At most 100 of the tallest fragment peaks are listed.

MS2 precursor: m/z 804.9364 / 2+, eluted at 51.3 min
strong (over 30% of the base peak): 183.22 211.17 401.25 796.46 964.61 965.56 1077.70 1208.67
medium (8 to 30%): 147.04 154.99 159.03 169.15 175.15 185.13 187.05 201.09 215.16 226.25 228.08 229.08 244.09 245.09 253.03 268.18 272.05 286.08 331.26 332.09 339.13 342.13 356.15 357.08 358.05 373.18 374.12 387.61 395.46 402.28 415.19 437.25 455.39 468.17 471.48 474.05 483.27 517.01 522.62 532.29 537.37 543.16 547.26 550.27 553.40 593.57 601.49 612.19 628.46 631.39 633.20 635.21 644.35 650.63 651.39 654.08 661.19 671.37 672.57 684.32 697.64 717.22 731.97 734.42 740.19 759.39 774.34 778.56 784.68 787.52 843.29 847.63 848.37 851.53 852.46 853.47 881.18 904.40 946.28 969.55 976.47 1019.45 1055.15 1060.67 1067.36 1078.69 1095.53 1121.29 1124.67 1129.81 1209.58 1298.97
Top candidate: IPPQNITTVIMPLGD (moderate)
Measured neutral mass: 1607.858 Da
Labelled peaks: a2 183.22 | b2 211.17 | y4 401.25 | y4 iso1 402.28 | y5 or b5-H2O 532.29 | b5 550.27 | b9 964.61 | b9 iso1 965.56 | b10-NH3 1060.67 | b10 1077.70 | b10 iso1 1078.69 | b11 1208.67 | b11 iso1 1209.58

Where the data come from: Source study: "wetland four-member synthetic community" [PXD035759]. A four-species synthetic wetland community (cellulolytic fermenter, sulfate reducer, hydrogenotrophic and acetoclastic methanogens) was grown on cellulose for 7 days, with or without daily sulfate addition, to study cross-feeding and the response to sulfate intrusion. Sample conditions: organism: Ruminiclostridium cellulolyticum + Desulfovibrio vulgaris + Methanospirillum hungatei + Methanosaeta concilii; strain: H10 + Hildenborough + JF-1 + GP6; material: cells (quad-culture cell pellet); medium: modified VM medium with 10 g/L cellulose. Peptides were produced with trypsin as the protease. Fragmentation was carried out by HCD, with LTQ Orbitrap Elite as the instrument. Low-resolution MS/MS; allow 0.5 m/z on fragment masses.